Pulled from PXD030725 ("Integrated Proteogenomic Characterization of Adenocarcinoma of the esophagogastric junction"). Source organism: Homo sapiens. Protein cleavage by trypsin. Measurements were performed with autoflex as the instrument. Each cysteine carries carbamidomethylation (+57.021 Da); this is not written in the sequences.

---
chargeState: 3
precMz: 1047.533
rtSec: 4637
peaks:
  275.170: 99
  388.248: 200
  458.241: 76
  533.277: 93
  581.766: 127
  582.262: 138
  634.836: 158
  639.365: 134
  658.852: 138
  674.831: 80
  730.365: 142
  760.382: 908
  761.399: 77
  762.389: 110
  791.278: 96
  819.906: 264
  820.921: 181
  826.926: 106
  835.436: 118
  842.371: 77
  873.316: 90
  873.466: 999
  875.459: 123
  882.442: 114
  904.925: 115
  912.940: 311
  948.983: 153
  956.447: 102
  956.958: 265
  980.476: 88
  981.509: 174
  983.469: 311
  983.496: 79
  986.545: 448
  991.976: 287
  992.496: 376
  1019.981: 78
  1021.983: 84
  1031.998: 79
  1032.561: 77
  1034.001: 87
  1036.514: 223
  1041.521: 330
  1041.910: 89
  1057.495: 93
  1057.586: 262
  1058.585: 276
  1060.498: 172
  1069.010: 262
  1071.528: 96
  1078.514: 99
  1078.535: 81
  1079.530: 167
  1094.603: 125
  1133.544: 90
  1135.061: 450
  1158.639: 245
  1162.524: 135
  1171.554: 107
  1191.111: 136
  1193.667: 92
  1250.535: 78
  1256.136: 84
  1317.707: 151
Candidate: VNSLTHMVVIVDENSGESATAILEDQLQK
Confidence: 99%
Modified residues: none | Backbone bonds with an ion: 14 of 28 | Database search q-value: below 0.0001 | From protein: Utrophin (UTRN, P46939) | Protein positions: 477-505 | Organism: Homo sapiens | Order not fixed by the main ion series: V1-V8, D12-S15, G16-E17, E24-Q26, Q28-K29
Marked peaks:
275.170,y2 +QK
388.248,y3 +L
760.382,y6 +EDQ
873.466,y7 +L
986.545,y8 +I
1057.586,y9 +A
1158.639,y10 +T
658.852,y12²⁺ +SA
882.442,b8
981.509,b9 +V
1094.603,b10 +I
1193.667,b11 +V
819.906,b15²⁺
912.940,b17²⁺ +GE
956.447,b18²⁺ +S
991.976,b19²⁺ +A
1191.111,b23²⁺
1071.528,y20-H2O²⁺
983.469,b19-NH3²⁺
1034.001,b20-NH3²⁺
1069.010,b21-H2O²⁺
1041.521,p-H2O³⁺
1058.585,y9 iso1